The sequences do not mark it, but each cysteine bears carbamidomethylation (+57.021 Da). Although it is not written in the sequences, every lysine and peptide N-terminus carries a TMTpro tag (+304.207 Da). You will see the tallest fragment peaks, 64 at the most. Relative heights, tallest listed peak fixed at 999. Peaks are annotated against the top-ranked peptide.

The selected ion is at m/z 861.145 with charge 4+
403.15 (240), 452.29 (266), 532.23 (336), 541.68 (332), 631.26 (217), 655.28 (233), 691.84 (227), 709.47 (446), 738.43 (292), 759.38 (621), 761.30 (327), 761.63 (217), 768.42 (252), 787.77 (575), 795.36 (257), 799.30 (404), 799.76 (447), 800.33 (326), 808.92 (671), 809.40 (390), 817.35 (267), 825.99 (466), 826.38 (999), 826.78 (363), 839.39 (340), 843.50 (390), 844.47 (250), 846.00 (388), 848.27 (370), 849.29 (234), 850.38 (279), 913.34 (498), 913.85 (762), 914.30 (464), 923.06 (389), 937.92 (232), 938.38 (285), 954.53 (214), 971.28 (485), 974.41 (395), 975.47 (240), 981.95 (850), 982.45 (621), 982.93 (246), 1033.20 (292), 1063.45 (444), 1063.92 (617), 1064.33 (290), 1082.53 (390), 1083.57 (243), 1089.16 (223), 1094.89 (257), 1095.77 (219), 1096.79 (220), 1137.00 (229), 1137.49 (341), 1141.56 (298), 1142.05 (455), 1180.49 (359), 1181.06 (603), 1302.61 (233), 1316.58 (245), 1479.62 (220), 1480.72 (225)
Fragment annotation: 403.15 (y3+ +NNR), 532.23 (y4+ +E), 631.26 (y5+ +V), 759.38 (y7+ +GA), 974.41 (y9+ +NT), 799.76 (y15++), 913.85 (y17++ +ID), 981.95 (y18++ +H), 655.28 (y18+++), 1063.92 (y19++ +Y), 709.47 (y19+++), 1137.49 (y20++ +F), 1180.49 (y21++ +S), 452.29 (b1+ +F), 768.42 (b4+ +QTS), 839.39 (b5+ +A), 1082.53 (b7+ +NE), 1316.58 (b9+ +SF), 1479.62 (b10+ +Y), 808.92 (b11++ +H), 923.06 (b13++ +ID), 1033.20 (b15-H2O++), 1141.56 (b18++ or a8+), 975.47 (y9+ 13C), 1083.57 (b7+ 13C), 1480.72 (b10+ 13C)
What it could be: {"FQTSANESFYHIDSEAGAWNTGAVENNR, carrying a sodium ion in place of a proton (+21.982 Da) at an undetermined site": 0.90}
Source protein: Glutamine synthetase (KY5_2186, A0A291Q6Z0)
Position in protein: 141-168
Protein's organism: Streptomyces formicae
Neutral mass: 3440.551 Da

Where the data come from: Organism(s): Streptomyces formicae. Sample details: material: whole-cell biomass; medium: SFM agar; time: 5 days growth. Proteolytic enzyme: trypsin. Spectra were recorded on Orbitrap Eclipse using CID fragmentation. Fragment m/z values are accurate only to about 0.5.